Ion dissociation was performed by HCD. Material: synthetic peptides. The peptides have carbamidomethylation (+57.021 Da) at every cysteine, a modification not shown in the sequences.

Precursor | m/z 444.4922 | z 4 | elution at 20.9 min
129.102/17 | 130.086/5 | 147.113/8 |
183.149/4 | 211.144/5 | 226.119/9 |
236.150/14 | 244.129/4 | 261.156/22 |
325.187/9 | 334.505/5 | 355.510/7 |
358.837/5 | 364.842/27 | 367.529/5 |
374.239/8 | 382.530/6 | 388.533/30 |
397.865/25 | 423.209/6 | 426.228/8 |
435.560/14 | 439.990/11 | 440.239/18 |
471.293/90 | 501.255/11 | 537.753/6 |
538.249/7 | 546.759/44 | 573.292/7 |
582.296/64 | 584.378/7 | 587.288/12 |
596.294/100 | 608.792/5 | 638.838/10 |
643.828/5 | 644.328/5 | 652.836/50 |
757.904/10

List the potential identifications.
ERHQQRPCVLPLNK
How sure: very high, 99%

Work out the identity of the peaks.
129.102  y1-H2O+
130.086  y1-NH3+
147.113  y1+
183.149  internal-LP-CO
211.144  internal-LP
236.150  y4++
244.129  y2-NH3+
261.156  y2+
325.187  internal-PLN
364.842  b8+++
374.239  y3+
397.865  b9+++
423.209  b3+
435.560  b10+++
439.990  parent-H2O++++
440.239  parent-NH3++++
471.293  y4+
537.753  b8-H2O++
538.249  b8-NH3++
546.759  b8++
584.378  y5+
587.288  b9-H2O++
596.294  b9++
643.828  b10-H2O++
644.328  b10-NH3++
652.836  b10++
757.904  b12++

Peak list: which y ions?
y1, y2, y3, y4 and y5.

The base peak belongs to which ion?
m/z 596.294 = b9++; the first 9 residues (ERHQQRPCV), charge 2+.